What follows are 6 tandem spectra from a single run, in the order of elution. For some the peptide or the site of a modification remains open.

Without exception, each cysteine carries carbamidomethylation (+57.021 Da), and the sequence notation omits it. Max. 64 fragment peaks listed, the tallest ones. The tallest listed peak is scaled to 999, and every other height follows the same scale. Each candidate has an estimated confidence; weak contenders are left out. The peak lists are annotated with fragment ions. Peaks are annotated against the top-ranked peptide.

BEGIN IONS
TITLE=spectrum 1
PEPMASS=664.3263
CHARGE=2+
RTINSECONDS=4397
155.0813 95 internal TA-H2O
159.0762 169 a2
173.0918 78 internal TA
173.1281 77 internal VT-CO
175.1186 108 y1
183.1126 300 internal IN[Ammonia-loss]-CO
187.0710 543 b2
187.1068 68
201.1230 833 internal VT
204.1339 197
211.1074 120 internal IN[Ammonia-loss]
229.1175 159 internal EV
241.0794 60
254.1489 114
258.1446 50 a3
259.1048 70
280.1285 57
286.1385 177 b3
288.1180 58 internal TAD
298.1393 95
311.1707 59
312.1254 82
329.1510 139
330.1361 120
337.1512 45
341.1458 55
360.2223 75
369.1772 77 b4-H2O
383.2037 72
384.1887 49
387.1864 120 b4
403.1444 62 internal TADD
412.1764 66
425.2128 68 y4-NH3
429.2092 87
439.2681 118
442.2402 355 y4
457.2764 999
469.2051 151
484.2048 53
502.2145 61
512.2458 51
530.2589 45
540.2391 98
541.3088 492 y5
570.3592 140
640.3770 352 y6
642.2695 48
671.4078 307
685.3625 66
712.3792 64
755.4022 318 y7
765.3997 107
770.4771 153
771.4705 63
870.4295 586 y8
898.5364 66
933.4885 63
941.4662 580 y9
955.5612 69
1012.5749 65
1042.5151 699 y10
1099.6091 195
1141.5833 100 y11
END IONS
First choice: GEVTADDVVIN[Ammonia-loss]GR
Confidence: likely, 75%

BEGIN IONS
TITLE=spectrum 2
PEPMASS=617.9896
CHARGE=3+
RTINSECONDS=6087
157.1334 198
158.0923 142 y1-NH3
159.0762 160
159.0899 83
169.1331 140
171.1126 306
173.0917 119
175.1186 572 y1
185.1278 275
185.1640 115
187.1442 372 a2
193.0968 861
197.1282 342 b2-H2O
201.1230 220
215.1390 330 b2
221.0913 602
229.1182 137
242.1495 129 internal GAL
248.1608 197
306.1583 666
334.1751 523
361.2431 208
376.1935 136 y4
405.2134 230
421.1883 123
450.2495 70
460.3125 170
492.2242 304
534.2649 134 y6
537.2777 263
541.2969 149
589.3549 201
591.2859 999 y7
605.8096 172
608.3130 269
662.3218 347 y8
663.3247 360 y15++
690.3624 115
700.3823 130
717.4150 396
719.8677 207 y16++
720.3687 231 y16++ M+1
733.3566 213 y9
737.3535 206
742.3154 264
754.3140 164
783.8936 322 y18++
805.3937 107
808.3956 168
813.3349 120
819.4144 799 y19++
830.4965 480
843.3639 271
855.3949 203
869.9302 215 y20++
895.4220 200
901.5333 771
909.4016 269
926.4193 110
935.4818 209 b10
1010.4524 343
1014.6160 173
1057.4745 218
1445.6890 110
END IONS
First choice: LTAGALDLTGLAAAGGTGSGR + a sodium ion in place of a proton (+21.982 Da) (site open)
Confidence: probable, 90%

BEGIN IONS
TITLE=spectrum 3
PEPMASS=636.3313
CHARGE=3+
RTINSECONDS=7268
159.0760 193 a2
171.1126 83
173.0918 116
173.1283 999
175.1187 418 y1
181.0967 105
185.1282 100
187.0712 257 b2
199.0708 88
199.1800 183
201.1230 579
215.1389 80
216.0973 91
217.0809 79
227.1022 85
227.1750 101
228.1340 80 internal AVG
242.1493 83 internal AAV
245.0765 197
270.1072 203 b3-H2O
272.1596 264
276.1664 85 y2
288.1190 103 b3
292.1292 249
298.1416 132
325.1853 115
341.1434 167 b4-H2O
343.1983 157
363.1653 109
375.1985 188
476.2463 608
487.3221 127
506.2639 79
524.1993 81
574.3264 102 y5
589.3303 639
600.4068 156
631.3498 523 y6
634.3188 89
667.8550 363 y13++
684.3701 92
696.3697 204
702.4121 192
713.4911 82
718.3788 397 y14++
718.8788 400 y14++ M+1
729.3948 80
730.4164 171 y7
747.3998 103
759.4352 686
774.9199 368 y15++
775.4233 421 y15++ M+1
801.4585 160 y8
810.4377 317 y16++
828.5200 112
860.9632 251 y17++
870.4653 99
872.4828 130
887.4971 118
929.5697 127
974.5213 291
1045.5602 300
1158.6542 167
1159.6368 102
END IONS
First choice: GETAITPETLAAVGNALTR, carrying a sodium ion in place of a proton (+21.982 Da) at an undetermined site
Confidence: probable, 90%

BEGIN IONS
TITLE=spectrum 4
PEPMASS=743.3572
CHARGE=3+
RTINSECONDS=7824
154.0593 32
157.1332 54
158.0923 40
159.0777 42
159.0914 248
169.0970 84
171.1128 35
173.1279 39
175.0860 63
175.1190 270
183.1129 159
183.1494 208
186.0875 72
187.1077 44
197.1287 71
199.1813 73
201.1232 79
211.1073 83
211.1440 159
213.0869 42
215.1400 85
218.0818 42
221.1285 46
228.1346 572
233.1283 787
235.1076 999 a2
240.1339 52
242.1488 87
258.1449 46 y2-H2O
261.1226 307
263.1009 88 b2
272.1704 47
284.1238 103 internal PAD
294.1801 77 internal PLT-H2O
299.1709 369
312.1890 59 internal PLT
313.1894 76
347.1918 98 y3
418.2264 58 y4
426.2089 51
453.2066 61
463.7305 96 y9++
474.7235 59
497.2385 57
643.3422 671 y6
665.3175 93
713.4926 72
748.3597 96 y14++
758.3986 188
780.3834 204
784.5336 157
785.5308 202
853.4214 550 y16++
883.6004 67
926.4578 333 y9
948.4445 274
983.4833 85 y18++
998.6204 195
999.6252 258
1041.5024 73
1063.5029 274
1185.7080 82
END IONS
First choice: DFPYPLTFALDPADPQAAEK with a sodium ion in place of a proton (+21.982 Da) (unlocalised)
Confidence: possible, 40%

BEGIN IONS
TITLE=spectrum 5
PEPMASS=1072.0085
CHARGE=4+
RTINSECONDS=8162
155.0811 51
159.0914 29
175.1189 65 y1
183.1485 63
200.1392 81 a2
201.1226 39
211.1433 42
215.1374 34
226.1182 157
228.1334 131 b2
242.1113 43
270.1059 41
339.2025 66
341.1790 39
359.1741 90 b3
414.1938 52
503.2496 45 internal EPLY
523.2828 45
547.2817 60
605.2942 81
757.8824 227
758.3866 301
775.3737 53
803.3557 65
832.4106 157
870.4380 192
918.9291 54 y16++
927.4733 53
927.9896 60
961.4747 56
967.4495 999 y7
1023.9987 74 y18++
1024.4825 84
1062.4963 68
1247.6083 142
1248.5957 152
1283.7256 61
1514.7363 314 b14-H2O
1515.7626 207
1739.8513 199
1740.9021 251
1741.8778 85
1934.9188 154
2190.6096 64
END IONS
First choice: NLMPGSVTVYMEPLYEGGADLLPPGSACLANVYTNNHYR picked at isotope +1
Confidence: possible, 60%

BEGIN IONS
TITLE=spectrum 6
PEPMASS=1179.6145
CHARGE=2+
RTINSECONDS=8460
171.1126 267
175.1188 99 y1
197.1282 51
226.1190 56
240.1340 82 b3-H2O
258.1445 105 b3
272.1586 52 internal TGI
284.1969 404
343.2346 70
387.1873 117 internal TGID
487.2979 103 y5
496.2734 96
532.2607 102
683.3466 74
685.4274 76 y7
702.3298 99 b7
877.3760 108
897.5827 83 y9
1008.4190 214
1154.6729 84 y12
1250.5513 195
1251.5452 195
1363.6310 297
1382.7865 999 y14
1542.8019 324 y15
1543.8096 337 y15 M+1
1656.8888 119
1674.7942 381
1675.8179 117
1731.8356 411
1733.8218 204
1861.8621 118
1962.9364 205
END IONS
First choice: VTGIDTDLCPMAADLVVVAAGIR picked at isotope +1
Confidence: probable, 90%
Likely also present: VALITEGPTLIELMSEEGWNR/2 at m/z 1179.60, with b2 171.1126, b3 284.1969, y4 532.2607, y7 877.3760, y8 1008.4190, y10 1250.5513, y11 1363.6310, y15 1731.8356

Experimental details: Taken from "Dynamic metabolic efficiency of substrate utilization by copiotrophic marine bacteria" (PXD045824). Species listed for the study: Alteromonas macleodii and Ruegeria pomeroyi DSS-3. Sample conditions: strain: DSS-3; material: cells; medium: acetate. Peptides were generated by digestion with trypsin. Instrument for these spectra: Orbitrap Fusion.